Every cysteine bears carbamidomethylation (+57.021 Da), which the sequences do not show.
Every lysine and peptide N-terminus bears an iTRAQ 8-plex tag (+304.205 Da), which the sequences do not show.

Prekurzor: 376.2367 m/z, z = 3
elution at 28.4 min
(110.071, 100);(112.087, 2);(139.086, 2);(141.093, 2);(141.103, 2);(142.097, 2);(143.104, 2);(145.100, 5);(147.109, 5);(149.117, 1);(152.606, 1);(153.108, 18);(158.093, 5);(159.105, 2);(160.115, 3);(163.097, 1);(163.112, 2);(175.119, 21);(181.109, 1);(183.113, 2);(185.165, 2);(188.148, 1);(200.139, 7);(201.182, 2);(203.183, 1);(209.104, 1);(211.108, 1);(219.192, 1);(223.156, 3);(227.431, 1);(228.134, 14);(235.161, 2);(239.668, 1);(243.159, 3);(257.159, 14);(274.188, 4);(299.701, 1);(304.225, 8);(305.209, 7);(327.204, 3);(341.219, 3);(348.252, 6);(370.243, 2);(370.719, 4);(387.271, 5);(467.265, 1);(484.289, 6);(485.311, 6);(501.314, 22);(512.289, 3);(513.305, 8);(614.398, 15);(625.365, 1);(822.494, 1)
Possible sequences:
1) AHINLVR | 98%
Mods: only the fixed ones | Elemental formula: C43[13C]7H87N16[15N]O12 | Theoretical neutral mass: 1125.6925 Da | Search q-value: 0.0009 | Precursor neutral mass: 1125.688 Da
Fragment ions:
| m/z | ion |
|---|---|
| 110.07 | immonium H |
| 112.09 | immonium R-17 |
| 158.09 | y1-17 |
| 175.12 | y1 |
| 200.14 | internal IN-28 |
| 228.13 | internal IN |
| 257.16 | b2^2+ |
| 274.19 | y2 |
| 327.20 | internal NLV |
| 341.22 | internal INL |
| 348.25 | a1 |
| 370.24 | y3-17 |
| 370.72 | b4^2+ |
| 387.27 | y3 |
| 484.29 | y4-17 |
| 485.31 | a2 |
| 501.31 | y4 |
| 513.31 | b2 |
| 614.40 | y5 |

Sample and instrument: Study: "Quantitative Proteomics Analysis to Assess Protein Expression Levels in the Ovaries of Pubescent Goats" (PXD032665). Source species: Capra hircus. Sample details: strain: Anhui white goat; material: ovary; itraq mix: prepubertal and pubertal ovaries. Cleavage enzyme: trypsin. Recorded on Q Exactive HF.